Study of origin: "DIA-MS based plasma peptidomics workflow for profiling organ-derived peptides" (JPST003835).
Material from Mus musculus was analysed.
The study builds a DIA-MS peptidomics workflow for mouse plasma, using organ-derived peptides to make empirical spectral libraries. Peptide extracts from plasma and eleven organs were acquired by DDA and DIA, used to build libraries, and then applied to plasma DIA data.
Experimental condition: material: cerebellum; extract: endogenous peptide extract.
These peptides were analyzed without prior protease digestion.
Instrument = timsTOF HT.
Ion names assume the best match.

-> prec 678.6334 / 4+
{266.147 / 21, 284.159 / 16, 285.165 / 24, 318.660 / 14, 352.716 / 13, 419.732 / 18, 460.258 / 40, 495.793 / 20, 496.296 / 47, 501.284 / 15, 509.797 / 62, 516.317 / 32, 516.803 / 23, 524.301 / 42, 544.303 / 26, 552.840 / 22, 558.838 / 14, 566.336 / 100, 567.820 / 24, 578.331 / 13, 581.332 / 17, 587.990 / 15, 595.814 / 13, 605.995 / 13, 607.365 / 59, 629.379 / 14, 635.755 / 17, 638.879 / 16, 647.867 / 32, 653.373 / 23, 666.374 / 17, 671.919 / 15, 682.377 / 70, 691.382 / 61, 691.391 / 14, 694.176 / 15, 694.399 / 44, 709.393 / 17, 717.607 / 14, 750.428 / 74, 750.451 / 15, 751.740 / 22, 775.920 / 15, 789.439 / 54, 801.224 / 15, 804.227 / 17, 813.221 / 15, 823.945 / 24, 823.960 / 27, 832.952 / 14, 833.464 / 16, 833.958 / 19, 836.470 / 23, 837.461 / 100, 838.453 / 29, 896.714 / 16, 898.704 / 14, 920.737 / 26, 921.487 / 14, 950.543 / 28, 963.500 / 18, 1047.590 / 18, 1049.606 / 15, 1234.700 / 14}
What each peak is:
m/z 284.159: SPV internal
m/z 285.165: b2
m/z 460.258: b8++
m/z 501.284: b9-NH3++
m/z 509.797: b9++
m/z 516.317: y4
m/z 524.301: y9++
m/z 566.336: b10++
m/z 567.820: y10++
m/z 581.332: PVSPLS internal
m/z 587.990: b16+++
m/z 607.365: b5
m/z 647.867: b11++
m/z 653.373: y5
m/z 682.377: b12-H2O++
m/z 691.382: b12++
m/z 694.399: b6
m/z 709.393: y13++
m/z 750.428: y6
m/z 789.439: b14++
m/z 823.960: b15-H2O++
m/z 832.952: b15++
m/z 837.461: y7
m/z 838.453: y15-H2O++
m/z 950.543: y8
m/z 1047.590: y9
Putative peptide: RQPPKSPQVLYSPVSPLSPHRLLD
ID confidence: 99%
Formula: C123H199N35O34
Calculated monoisotopic mass: 2710.4919 Da
Precursor mass error: +4.7 ppm
Explained intensity: 60%
Bonds covered: 15 of 23
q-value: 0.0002
Order not fixed by the main ion series: R1-Q2, P3-K5, P7-Q8, P13-V14, R21-D24